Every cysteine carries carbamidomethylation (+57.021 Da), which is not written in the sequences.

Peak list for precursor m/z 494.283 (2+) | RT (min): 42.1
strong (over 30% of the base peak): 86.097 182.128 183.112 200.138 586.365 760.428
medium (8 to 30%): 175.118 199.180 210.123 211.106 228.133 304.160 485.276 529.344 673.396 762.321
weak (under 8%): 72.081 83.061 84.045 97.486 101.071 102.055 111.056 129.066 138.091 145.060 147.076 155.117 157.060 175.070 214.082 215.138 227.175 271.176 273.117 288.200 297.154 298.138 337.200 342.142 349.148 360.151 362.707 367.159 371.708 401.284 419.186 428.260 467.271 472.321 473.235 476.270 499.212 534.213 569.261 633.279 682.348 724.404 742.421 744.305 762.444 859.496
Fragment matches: y1 (175.118) | y2 (288.200) | y3 (401.284) | y4 (472.321) | y5 (529.344) | y6 (586.365) | y7 (673.396) | y7 2+ (337.200) | y8 (760.428) | y9 (859.496) | b2 (228.133) | y2-NH3 (271.176) | y8-H2O (742.421) | y8-H2O 2+ (371.708) | b2-H2O (210.123) | b2-NH3 (211.106) | b3-H2O (297.154) | b3-NH3 (298.138) | b6-NH3 (499.212) | b7-H2O (569.261) | b8-H2O (682.348) | a1 (101.071) | a2 (200.138) | p-H2O 2+ (485.276) | internal GA (129.066) | internal SG (145.060) | internal SS-CO (147.076) | internal SS-H2O (157.060) | internal SS (175.070) | internal LL-CO (199.180) | internal LL (227.175) | internal SGGA (273.117) | V immonium (72.081) | Q-NH3 immonium (84.045) | L/I immonium (86.097)
Suggested sequence: QVSSGGALLR
Certainty: 75%
Neutral mass: 986.551 Da

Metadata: Source organism: Mus musculus. Sample details: material: embryonic stem cells. Peptides were generated by digestion with trypsin. Data acquired on Q Exactive Plus.